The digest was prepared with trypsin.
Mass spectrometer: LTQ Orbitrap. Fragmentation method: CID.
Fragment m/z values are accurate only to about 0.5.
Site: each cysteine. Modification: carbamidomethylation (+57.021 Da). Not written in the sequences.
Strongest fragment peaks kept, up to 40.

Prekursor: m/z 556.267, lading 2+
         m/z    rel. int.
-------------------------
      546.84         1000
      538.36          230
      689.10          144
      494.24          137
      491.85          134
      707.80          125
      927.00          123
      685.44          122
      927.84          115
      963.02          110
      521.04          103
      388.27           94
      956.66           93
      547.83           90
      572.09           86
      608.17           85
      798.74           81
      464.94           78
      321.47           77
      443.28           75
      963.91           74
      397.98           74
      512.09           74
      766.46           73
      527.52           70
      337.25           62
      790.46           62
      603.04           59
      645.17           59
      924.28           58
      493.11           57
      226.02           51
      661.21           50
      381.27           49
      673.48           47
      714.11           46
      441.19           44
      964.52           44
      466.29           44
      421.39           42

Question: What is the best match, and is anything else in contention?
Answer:
* ALEEGSGFSSK | 0.98

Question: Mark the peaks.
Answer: 321.47 y(3) | 798.74 y(8) | 521.04 y(10) 2+ | 443.28 b(4) | 546.84 precursor-H2O 2+

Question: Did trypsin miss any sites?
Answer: None were missed.

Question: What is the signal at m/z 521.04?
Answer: What appears at m/z 521.04 is y(10) 2+, namely the last 10 residues (LEEGSGFSSK), charge 2+.